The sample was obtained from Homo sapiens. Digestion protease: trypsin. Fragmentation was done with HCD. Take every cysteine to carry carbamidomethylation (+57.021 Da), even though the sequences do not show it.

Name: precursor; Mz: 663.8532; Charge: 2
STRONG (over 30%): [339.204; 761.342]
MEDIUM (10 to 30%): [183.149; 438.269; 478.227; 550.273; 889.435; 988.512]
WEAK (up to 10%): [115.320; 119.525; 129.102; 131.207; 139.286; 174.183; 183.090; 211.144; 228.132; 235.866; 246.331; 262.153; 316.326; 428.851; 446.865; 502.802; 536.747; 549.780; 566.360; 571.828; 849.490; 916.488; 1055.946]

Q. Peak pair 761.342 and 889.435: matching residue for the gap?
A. A difference of 128.093 is observed; it matches lysine (K), residue mass 128.095.

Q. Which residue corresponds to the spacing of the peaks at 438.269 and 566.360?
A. The match is lysine (K): gap 128.091, residue mass 128.095.

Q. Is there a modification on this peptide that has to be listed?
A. No modification to report.

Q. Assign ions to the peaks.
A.
y2 +SR 262.15
y4 +SE 478.23
y7 +PAD 761.34
y8 +K 889.44
y9 +V 988.51
b2 +PI 211.14
b3 +Q 339.20
b4 +V 438.27
b5 +K 566.36
b8 +PAD 849.49
y10-H2O 2+ 549.78
y10-NH3 2+ 550.27
a2 183.15
QV internal 228.13

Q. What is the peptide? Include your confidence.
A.
- PIQVKPADSESR | firm, 99%

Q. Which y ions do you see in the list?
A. y2, y4, y7, y8 and y9.

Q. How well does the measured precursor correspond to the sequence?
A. Using the theoretical m/z of 663.8542, one obtains an error of -1.6 ppm.

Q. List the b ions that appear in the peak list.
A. b2, b3, b4, b5 and b8.